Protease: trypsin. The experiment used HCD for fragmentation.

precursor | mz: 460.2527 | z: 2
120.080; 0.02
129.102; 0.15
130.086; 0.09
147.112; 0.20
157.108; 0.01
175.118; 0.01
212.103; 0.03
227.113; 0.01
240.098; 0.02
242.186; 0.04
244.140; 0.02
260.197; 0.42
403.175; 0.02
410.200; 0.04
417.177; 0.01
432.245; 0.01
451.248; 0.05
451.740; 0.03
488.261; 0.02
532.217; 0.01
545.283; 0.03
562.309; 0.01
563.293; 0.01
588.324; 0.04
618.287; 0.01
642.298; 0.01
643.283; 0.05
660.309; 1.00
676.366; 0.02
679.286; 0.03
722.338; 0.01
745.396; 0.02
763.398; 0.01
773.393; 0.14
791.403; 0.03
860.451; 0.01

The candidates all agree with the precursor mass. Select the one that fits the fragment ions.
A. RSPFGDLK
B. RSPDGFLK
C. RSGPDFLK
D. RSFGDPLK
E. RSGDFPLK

Answer: A (RSPFGDLK). For the b and y ions, the match counts are 10 for A, 7 for B, 7 for C, 7 for D and 7 for E.

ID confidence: 99%
Fragment annotation: 660.309 (b6) | 260.197 (y2) | 147.112 (y1) | 129.102 (y1-H2O) | 773.393 (b7) | 130.086 (y1-NH3) | 451.248 (precursor-H2O++) | 643.283 (b6-NH3) | 242.186 (y2-H2O) | 545.283 (b5) | 451.740 (precursor-NH3++) | 488.261 (b4) | 745.396 (a7) | 676.366 (y6) | 120.080 (imm F) | 244.140 (b2) | 227.113 (b2-NH3) | 763.398 (y7) | 642.298 (b6-H2O) | 432.245 (y4) | 417.177 (internal PFGD)